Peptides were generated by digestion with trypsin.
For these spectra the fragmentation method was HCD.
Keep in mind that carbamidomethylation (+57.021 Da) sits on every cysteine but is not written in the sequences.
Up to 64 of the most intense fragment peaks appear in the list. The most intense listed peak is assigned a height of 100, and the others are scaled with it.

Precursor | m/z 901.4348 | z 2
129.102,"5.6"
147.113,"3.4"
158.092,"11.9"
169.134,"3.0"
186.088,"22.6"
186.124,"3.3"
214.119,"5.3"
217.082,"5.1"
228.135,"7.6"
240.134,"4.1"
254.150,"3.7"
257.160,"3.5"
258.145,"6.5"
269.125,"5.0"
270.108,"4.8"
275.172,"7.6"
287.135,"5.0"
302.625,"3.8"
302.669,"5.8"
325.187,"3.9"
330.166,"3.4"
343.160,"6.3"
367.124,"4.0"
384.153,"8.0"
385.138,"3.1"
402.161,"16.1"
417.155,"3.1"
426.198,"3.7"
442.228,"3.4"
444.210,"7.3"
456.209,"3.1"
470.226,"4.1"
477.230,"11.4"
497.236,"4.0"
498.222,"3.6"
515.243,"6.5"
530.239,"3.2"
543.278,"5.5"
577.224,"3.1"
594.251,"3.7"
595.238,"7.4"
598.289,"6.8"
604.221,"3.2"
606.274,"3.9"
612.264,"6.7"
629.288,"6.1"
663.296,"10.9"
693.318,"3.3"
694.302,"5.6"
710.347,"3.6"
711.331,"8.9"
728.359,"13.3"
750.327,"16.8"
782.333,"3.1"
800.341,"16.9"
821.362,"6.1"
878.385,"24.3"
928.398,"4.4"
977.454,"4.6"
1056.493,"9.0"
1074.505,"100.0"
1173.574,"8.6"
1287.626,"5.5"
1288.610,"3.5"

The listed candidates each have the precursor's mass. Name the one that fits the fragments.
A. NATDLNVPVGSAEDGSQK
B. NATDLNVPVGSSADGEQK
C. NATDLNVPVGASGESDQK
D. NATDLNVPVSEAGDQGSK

Choice C (NATDLNVPVGASGESDQK). Matched b and y ion counts: 15 for A, 14 for B, 18 for C and 12 for D.

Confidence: 0.99
Labelled peaks: 147.113 = y1; 275.172 = y2; 477.230 = y4; 606.274 = y5; 663.296 = y6; 750.327 = y7; 821.362 = y8; 878.385 = y9; 977.454 = y10; 1074.505 = y11; 1173.574 = y12; 1287.626 = y13; 186.088 = b2; 287.135 = b3; 402.161 = b4; 515.243 = b5; 629.288 = b6; 728.359 = b7; 129.102 = y1-18; 257.160 = y2-18; 258.145 = y2-17; 1056.493 = y11-18; 269.125 = b3-18; 270.108 = b3-17; 384.153 = b4-18; 385.138 = b4-17; 497.236 = b5-18; 498.222 = b5-17; 612.264 = b6-17; 710.347 = b7-18; 711.331 = b7-17; 158.092 = a2; 186.124 = internal-NV-28; 214.119 = internal-NV; 217.082 = internal-TD; 228.135 = internal-LN; 254.150 = internal-PVG; 325.187 = internal-PVGA; 330.166 = internal-TDL; 343.160 = internal-DLN; 442.228 = internal-DLNV; 444.210 = internal-TDLN